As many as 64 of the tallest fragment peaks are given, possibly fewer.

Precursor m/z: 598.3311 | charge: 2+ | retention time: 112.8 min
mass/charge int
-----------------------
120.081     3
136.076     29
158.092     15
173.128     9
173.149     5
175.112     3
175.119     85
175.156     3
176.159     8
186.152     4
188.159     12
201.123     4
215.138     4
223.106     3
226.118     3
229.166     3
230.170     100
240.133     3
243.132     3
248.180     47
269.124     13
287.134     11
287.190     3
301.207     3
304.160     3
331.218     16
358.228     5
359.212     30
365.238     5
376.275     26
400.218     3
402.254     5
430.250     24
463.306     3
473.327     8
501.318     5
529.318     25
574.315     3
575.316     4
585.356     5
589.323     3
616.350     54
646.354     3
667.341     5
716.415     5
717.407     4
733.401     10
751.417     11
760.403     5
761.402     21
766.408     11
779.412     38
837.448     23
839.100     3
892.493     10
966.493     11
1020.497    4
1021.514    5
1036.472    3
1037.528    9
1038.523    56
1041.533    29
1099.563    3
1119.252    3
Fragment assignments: cleaved tag 230.170; y1 175.119; b4 616.350; b5 779.412; b1 359.212; imm. Y 136.076; b3 529.318; b2 430.250; y7 837.448; b5-H2O 761.402; a1 331.218; y1-NH3 158.092; y6 766.408; y2-NH3 287.134; a5 751.417; b6 892.493; a3 501.318; y5 667.341; a2 402.254; int IE-CO 215.138; y3-NH3 400.218; p-H2O(2+) 589.323; y2 304.160; int IE 243.132
What it could be:
- [TMT6plex]-EAVSYIER: 99%
PTMs: a TMT 6/10/11-plex tag on the N-terminus
Theoretical neutral mass: 1194.6447 Da
Error: +2.4 ppm
Intensity explained: 61%
From protein: Arylsulfatase D (ARSD, P51689)
Residues: 281-288
Taxon: Homo sapiens
Neutral mass: 1194.648 Da
Order taken from the database: none

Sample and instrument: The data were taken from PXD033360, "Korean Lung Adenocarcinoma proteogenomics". Taxonomy: Homo sapiens. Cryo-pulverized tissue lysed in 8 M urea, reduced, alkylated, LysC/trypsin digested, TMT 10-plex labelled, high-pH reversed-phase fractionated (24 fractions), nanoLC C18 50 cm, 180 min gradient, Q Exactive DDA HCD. Experimental condition: material: lung tissue; clinical group: never-smoker lung adenocarcinoma without EGFR or ALK alteration; extract: tryptic peptides, high-pH reversed-phase fraction, global proteome; fraction: 19. The peptides come from proteins digested with trypsin. Fragmentation: HCD; instrument: Q Exactive.